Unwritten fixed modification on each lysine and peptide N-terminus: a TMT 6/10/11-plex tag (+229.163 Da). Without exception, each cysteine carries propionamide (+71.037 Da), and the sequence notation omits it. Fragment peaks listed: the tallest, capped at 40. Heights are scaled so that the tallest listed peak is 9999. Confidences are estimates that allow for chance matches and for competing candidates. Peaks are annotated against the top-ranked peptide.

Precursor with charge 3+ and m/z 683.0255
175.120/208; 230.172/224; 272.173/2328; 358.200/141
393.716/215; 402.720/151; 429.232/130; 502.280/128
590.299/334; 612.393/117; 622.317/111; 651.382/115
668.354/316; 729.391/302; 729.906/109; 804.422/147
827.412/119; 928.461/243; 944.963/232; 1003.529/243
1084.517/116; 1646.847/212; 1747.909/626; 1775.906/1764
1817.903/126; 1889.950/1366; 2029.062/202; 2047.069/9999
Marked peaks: y1 +R = 175.120 | y2 +P = 272.173 | y6(2+) = 358.200 | y12(2+) = 622.317 | y14(2+) +IT = 729.391 | b4 = 590.299 | b9 = 1003.529 | b15 = 1646.847 | b16 +E = 1775.906 | y7-NH3 = 827.412 | y8-NH3 = 928.461 | a16 = 1747.909 | p = 2047.069 | whole tag = 230.172
Top candidate: STGDITAAGVTEASREPR
Chance of being right: 0.90
Mods: only the fixed ones | Elemental formula: C81[13C]4H144N25[15N]O32 | Theoretical neutral mass: 2046.0545 Da | Error: +0.1 ppm | Matched intensity: 83% | Backbone bonds with an ion: 7 of 17

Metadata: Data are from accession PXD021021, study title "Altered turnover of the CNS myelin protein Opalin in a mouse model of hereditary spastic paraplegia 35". The sample analysed here came from Mus musculus. The protease used was trypsin. Acquisition was done on LTQ Orbitrap Velos. Multiply charged fragments may be listed at their singly charged m/z, since the data were charge-deconvoluted.